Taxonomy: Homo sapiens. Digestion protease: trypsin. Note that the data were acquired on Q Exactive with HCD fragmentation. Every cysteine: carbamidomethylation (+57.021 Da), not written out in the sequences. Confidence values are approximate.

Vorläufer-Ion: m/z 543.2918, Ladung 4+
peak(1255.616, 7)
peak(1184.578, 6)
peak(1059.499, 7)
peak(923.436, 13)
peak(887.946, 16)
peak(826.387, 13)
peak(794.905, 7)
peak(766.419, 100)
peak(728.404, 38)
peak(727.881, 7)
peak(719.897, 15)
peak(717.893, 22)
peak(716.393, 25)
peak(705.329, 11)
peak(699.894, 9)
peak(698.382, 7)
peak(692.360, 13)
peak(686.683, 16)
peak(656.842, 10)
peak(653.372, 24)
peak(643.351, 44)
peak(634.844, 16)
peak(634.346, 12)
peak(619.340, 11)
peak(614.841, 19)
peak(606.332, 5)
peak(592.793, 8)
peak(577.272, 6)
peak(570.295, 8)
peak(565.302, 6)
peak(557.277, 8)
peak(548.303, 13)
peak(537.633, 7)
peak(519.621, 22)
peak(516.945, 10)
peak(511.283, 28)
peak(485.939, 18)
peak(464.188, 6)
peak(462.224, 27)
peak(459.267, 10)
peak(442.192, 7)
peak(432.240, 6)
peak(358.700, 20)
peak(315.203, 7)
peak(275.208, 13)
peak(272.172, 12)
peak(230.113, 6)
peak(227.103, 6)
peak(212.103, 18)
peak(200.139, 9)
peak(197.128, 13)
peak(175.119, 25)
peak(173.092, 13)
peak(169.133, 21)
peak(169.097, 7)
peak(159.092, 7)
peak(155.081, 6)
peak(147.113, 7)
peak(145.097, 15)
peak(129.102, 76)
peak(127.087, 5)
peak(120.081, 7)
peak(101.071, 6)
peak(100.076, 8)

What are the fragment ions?
- 129.102: y1-H2O
- 147.113: y1
- 159.092: immonium W
- 200.139: b2
- 275.208: y2
- 358.700: y7 2+
- 548.303: y5
- 619.340: y6
- 656.842: b12 2+
- 692.360: b13 2+
- 698.382: y7-H2O
- 716.393: y7
- 727.881: b14 2+
- 794.905: y16 2+
- 887.946: y17 2+

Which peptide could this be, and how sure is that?
AKPVWYAGRDPAAAPATGN[Deamidated]KK (95%)

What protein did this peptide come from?
2-oxoglutarate dehydrogenase complex component E1 (OGDH, Q02218), residues 980 to 1000.